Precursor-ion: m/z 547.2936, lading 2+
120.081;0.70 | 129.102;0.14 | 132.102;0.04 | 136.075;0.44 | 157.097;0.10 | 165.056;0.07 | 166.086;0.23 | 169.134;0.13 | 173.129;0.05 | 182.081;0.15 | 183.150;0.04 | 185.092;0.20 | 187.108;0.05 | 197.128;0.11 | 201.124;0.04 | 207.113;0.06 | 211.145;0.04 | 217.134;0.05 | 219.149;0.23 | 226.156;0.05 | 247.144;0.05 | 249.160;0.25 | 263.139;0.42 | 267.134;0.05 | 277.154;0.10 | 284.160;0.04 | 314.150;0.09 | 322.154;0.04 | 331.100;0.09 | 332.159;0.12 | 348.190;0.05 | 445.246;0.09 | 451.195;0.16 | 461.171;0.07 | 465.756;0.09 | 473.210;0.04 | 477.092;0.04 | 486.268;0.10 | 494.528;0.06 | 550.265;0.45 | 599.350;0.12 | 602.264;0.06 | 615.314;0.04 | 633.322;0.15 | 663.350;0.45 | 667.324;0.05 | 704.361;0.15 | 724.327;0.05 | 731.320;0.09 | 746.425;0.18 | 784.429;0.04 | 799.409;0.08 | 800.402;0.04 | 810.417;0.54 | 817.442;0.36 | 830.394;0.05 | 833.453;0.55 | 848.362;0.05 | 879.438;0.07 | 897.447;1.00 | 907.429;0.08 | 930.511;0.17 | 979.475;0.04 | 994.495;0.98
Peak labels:
imm F 120.081
int PS-28 157.097
a2 169.134
int PS 185.092
b2 197.128
b3 284.160
int PSF-18 314.150
y2 322.154
int PSF 332.159
int SFL 348.190
int PSFL 445.246
y3 451.195
y4-64 486.268
y4 550.265
y5-64 599.350
y5 663.350
y6 810.417
y7-64 833.453
y7-18 879.438
y7 897.447
y8 994.495
Peptide call: VPSFLVERM(ox)
Assignment confidence: almost certain
Monoisotopic mass: 1092.5638 Da
Bonds covered: 7 of 8
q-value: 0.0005
From protein: Tectonic-like complex member MKS1 (MKS1, Q9NXB0)
Location: 151-159
Precursor neutral mass: 1092.573 Da
Order not fixed by the main ion series: R8-M9

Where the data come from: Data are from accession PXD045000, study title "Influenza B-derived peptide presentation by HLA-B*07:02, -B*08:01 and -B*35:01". This sample is of Homo sapiens origin. Enzyme field: none; sample not digested. Mass spectrometer used: Q Exactive.